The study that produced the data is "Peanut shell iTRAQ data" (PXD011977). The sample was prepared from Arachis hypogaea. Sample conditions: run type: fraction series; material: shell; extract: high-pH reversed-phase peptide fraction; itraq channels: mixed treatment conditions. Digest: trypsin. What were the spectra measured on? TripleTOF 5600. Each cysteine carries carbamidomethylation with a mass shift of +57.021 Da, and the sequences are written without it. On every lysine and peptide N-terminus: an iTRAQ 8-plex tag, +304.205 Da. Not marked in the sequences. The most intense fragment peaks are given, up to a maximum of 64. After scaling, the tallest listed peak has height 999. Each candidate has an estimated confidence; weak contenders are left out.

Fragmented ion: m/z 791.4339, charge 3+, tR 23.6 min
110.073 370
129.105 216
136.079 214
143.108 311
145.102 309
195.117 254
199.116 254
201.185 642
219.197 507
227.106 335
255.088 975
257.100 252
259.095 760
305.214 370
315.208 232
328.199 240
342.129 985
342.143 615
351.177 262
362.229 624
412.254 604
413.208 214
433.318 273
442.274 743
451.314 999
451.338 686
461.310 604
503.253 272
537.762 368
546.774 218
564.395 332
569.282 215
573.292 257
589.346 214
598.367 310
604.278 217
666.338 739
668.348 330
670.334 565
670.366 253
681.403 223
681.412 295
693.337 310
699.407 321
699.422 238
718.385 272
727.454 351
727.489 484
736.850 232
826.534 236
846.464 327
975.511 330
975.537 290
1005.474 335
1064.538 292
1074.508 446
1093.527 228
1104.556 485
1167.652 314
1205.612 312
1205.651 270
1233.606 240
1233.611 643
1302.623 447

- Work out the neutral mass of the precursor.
  2371.280 Da, i.e. (m/z − 1.00728) × 3.

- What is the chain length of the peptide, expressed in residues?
  Number of residues: 15.

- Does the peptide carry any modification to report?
  None.

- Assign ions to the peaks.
  imm(H) at 110.073 | intact tag at 305.214 | int(PED) at 342.129 | b1 at 442.274 | y1 at 451.314 | b6 2+ at 503.253 | b7-H2O 2+ at 537.762 | b7 2+ at 546.774 | y2 at 564.395 | b2 at 589.346 | b3 at 718.385 | y3 at 727.454 | y4 at 826.534 | b7-H2O at 1074.508 | y7 at 1167.652 | b8 at 1205.612

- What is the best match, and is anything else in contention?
  HFETGESLPEDVYLK, 0.99